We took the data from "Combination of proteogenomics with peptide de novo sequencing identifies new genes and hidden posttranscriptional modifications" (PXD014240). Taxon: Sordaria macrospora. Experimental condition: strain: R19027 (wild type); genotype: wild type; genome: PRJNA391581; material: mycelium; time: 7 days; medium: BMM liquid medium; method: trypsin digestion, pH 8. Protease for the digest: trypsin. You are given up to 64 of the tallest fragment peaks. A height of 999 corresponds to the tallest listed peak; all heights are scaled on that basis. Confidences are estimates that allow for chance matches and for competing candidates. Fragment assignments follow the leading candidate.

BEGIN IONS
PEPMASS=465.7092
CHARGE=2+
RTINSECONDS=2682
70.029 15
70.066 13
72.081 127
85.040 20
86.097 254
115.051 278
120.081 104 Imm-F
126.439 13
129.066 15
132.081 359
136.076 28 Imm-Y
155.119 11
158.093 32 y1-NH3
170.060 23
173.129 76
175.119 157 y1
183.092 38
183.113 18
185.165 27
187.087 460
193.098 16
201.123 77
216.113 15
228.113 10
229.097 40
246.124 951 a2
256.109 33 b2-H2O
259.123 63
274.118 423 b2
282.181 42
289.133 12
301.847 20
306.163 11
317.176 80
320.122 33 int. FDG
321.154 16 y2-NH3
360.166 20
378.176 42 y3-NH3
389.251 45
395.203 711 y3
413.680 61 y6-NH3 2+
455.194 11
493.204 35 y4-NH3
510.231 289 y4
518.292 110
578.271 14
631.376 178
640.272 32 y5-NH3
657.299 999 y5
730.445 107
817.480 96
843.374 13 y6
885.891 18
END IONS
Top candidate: SWFDGYR
Est. probability: 0.99
Mods: none
Mass error: +0.7 ppm
Matched intensity: 59%
Backbone bonds with an ion: 5 of 6
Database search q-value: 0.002
From protein: 6-phosphogluconate dehydrogenase, decarboxylating (SMACR_02832, A0A8S9A005)
Species: Sordaria macrospora
Neutral mass: 929.404 Da
Termini: one end was not made by the enzyme
Order taken from the database: G5-Y6